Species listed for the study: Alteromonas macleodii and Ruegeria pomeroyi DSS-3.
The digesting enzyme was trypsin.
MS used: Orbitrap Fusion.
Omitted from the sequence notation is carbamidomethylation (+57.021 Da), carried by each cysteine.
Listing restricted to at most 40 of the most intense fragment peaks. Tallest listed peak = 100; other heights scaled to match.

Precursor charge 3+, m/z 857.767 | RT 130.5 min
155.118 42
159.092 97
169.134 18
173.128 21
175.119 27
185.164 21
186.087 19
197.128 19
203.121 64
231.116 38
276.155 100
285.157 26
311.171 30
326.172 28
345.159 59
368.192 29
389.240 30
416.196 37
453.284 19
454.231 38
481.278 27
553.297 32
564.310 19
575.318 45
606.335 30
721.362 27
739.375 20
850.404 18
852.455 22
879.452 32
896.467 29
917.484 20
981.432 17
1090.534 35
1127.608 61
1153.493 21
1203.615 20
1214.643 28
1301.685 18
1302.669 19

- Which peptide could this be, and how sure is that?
  VMNAPVNGIWSTSSPLDQVWLKE [0.99]

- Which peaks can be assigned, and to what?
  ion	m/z
y2 +KE	276.155
y3 +L	389.240
y4 +W	575.318
y9	1127.608
y9^2	564.310
y10 +S	1214.643
y11 +S	1301.685
b2 +VM	231.116
b3 +N	345.159
b4 +A	416.196
b9	896.467
b22-H2O^2	1203.615
a2	203.121
internal PV-CO	169.134
internal NA	186.087
internal PV	197.128
internal NGI	285.157
internal PVN	311.171
internal PLD	326.172
internal PVNG	368.192
internal PLDQ	454.231
internal PVNGI	481.278
internal PLDQV	553.297
internal PLDQVW	739.375
immonium W	159.092
Likely also present: VIDGFMAQTGDVANGDMEDGFNIR (3+), giving y1 175.119, y5 606.335, y6 721.362, y7 850.404, y10 1153.493